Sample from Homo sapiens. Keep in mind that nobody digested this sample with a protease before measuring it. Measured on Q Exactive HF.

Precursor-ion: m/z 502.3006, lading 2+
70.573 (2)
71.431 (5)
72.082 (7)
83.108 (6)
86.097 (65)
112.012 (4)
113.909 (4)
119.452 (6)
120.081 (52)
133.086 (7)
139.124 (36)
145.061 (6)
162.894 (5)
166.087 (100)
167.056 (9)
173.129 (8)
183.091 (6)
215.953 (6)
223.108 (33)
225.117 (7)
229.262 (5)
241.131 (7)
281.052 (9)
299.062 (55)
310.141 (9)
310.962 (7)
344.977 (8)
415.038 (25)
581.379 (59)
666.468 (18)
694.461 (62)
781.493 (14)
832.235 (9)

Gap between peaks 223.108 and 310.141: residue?
The separation is 87.033, consistent with serine (S) at residue mass 87.032.

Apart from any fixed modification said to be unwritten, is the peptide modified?
No, none.

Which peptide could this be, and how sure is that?
- TRLPLISGF (high, 99%)

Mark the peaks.
m/z 86.097: imm. L/I
m/z 120.081: imm. F
m/z 145.061: int SG
m/z 166.087: y1
m/z 223.108: y2
m/z 241.131: b2-NH3
m/z 310.141: y3
m/z 581.379: b5
m/z 666.468: a6
m/z 694.461: b6
m/z 781.493: b7

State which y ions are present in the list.
y1, y2 and y3.

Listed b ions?
b5, b6 and b7.